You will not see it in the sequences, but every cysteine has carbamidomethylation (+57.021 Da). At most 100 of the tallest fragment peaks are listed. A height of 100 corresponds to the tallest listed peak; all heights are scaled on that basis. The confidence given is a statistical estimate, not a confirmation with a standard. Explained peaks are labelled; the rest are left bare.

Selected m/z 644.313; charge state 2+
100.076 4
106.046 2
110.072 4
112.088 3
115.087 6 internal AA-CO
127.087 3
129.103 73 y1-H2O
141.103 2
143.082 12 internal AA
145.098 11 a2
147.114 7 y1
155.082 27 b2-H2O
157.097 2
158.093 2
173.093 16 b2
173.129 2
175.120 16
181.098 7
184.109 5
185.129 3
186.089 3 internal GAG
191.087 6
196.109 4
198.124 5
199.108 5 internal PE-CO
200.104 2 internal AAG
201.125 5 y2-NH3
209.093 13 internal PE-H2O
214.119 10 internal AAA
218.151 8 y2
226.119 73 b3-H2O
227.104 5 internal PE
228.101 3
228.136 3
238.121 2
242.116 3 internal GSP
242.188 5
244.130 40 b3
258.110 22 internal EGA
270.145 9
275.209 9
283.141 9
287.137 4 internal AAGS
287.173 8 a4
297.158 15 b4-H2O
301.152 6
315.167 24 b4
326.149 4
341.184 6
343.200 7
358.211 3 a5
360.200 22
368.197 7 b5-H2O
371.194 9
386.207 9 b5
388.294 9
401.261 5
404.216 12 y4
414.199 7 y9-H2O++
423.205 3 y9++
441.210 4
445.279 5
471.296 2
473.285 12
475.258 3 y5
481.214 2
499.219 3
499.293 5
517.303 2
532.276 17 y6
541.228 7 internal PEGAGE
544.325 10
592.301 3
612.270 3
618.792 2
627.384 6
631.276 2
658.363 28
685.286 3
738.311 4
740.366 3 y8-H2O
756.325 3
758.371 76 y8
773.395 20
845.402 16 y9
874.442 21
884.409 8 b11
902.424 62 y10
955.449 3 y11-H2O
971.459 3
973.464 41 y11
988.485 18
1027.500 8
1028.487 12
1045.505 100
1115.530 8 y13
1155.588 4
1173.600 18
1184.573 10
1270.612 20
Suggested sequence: ATAAAGSPEGAGEAK 99%
Modifications: none
Formula: C52H86N16O22
Theoretical neutral mass: 1286.6103 Da
Explained intensity: 57%
Backbone bonds with an ion: 11 of 14
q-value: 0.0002
Protein match: Transcription termination factor Rho (rho, A0ABY3YY75)
Residues: 149-163
Organism: Streptomyces rimosus
Measured neutral mass: 1286.611 Da

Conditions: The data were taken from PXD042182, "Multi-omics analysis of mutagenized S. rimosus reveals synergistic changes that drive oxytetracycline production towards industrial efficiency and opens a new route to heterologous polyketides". Species sampled: Streptomyces rimosus subsp. rimosus. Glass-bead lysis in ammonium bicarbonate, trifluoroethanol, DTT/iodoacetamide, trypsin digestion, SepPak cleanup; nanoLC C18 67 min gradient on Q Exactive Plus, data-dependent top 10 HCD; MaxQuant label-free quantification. Sample details: material: cells. The digesting enzyme was trypsin. The peak lists were processed by MaxQuant, which moves fragments of known charge to their 1+ m/z.